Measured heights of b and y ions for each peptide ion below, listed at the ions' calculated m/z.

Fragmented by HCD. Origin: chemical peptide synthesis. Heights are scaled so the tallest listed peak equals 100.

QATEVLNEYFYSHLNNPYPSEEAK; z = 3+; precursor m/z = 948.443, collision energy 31
147.113	8	y1
200.103	24	b2
218.150	17	y2
301.151	3	b3
347.193	9	y3
430.193	8	b4
476.235	7	y4
529.262	2	b5
563.267	10	y5
660.320	100	y6
699.836	7	y12^2+
743.352	3	y13^2+
823.383	8	y7
824.884	5	y14^2+
898.418	12	y15^2+
920.436	56	y8
979.950	15	y16^2+
1034.479	19	y9
1044.471	10	y17^2+
1101.492	27	y18^2+
1148.522	26	y10
1158.034	31	y19^2+
1207.569	9	y20^2+
1261.606	18	y11
1272.090	3	y21^2+
1322.614	9	y22^2+
1398.665	13	y12
1485.697	15	y13
1648.760	9	y14
1795.829	3	y15

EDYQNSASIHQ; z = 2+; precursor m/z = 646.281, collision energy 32
147.076	15	y1
245.077	39	b2
284.135	100	y2
397.219	14	y3
408.140	7	b3
442.715	2	y8^2+
484.251	32	y4
536.199	2	b4
555.289	22	y5
642.321	36	y6
756.363	61	y7
884.422	13	y8
1047.485	6	y9

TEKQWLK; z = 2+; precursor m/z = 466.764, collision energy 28
147.113	100	y1
231.098	24	b2
260.197	35	y2
337.169	3	b5^2+
351.719	21	y5^2+
416.240	8	y6^2+
446.276	15	y3
487.251	9	b4
574.335	23	y4
673.330	17	b5
702.430	74	y5
786.414	30	b6
831.472	10	y6

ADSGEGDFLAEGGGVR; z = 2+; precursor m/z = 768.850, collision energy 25
175.119	9	y1
187.071	14	b2
274.103	21	b3
274.187	2	y2
331.125	9	b4
331.209	5	y3
388.230	9	y4
445.252	56	y5
460.167	26	b5
517.189	5	b6
574.294	50	y6
603.791	4	y12^2+
632.216	13	b7
632.302	10	y13^2+
645.331	100	y7
675.818	30	y14^2+
733.331	3	y15^2+
758.416	53	y8
779.284	14	b8
892.368	13	b9
905.484	33	y9
963.405	6	b10
1020.511	15	y10
1077.532	57	y11
1092.448	5	b11
1206.575	9	y12
1263.596	7	y13
1350.628	3	y14

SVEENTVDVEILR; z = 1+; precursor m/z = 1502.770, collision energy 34
175.119	32	y1
187.108	3	b2
288.203	6	y2
316.150	4	b3
401.287	20	y3
445.193	5	b4
530.330	7	y4
559.236	4	b5
629.398	100	y5
660.284	6	b6
744.425	6	y6
759.352	2	b7
843.493	4	y7
874.379	6	b8
944.541	5	y8
973.447	2	b9
1058.584	14	y9
1102.490	2	b10
1187.627	12	y10

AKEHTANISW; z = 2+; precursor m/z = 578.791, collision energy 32
200.139	7	b2
205.097	92	y1
292.129	100	y2
376.688	11	b7^2+
433.230	10	b8^2+
466.241	15	b4
476.746	15	b9^2+
638.326	11	b6
752.369	46	b7
865.453	48	b8
952.485	34	b9

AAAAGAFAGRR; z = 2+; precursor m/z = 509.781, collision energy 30
143.081	56	b2
175.119	84	y1
214.119	100	b3
285.156	27	b4
342.177	23	b5
367.706	20	y7^2+
388.242	13	y3
403.225	35	y8^2+
413.214	22	b6
438.744	95	y9^2+
459.279	21	y4
474.262	42	y10^2+
560.283	17	b7
606.347	29	y5
631.320	8	b8
677.384	14	y6
734.406	50	y7
805.443	14	y8
844.442	40	b10
876.480	13	y9

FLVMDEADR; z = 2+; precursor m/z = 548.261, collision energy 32
175.119	19	y1
261.160	74	b2
290.146	2	y2
360.228	10	b3
361.183	8	y3
368.650	1	y6^2+
418.184	2	y7^2+
490.226	23	y4
605.253	36	y5
736.293	75	y6
835.361	100	y7
948.445	9	y8

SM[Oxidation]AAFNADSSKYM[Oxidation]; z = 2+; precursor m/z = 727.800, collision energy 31
166.053	21	y1
235.075	72	b2
306.112	100	b3
329.117	24	y2
377.149	49	b4
457.212	17	y3
524.217	9	b5
539.729	3	y9^2+
544.244	18	y4
575.248	1	y10^2+
631.276	27	y5
638.260	4	b6
684.284	2	y12^2+
709.297	9	b7
746.303	36	y6
817.340	33	y7
931.383	44	y8
1078.451	43	y9
1126.483	1	b11
1149.488	19	y10
1220.525	26	y11
1289.547	2	b12

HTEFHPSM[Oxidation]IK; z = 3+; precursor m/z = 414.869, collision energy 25
147.113	9	y1
239.114	13	b2
296.162	87	y5^2+
326.646	40	b5^2+
364.692	8	y6^2+
368.156	11	b3
418.688	8	b7^2+
438.226	17	y7^2+
492.206	17	b8^2+
494.264	15	y4
502.747	6	y8^2+
515.225	51	b4
548.748	9	b9^2+
553.271	34	y9^2+
591.317	100	y5
652.284	26	b5
728.376	4	y6